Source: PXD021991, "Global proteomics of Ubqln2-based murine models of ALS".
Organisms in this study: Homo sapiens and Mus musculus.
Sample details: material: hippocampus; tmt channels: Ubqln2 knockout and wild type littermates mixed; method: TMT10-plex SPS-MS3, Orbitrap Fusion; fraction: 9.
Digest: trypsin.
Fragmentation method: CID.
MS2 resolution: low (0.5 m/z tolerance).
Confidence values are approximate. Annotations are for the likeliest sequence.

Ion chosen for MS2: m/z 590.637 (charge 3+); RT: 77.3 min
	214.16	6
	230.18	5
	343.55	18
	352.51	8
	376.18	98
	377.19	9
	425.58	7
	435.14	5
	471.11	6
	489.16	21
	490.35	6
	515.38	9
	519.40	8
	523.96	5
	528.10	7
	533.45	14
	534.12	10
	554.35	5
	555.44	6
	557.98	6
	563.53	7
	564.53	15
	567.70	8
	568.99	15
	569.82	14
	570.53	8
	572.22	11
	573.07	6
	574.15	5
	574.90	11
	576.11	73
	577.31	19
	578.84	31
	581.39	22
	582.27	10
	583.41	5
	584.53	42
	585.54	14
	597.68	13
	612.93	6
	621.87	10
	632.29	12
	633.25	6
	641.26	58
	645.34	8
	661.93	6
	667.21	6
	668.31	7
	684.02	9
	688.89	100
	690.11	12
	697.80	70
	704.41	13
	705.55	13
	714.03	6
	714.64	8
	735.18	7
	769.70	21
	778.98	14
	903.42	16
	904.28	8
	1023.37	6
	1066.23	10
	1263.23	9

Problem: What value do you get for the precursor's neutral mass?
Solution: It comes to 1768.889 Da, via (m/z − 1.00728) × 3.

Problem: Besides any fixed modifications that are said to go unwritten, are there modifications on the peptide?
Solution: Yes, this peptide has oxidation on M7 and a TMT 6/10/11-plex tag on K13.

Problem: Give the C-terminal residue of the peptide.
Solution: Lysine, i.e. K.

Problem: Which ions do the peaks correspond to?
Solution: {"b2": 214.16, "y1": 376.18, "y1 isotope": 377.19, "y2": 489.16, "y2 isotope": 490.35, "b5": 528.10, "b9 2+": 534.12, "y7-H2O 2+": 555.44, "y7 2+": 564.53, "y3": 576.11, "precursor-H2O 3+": 584.53, "b10 2+": 597.68, "y8-H2O 2+": 612.93, "y8 2+": 621.87, "b11-H2O 2+": 632.29, "b11 2+": 641.26, "b12-H2O 2+": 688.89, "b12 2+": 697.80, "y4": 704.41, "y10 2+": 714.64, "y11 2+": 778.98, "b8": 903.42, "b8 isotope": 904.28, "b9": 1066.23}

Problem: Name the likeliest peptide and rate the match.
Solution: NVEGQDM[+15.9949]LYQSLK[+229.1629]
Estimated confidence: 0.99
Runners-up: none close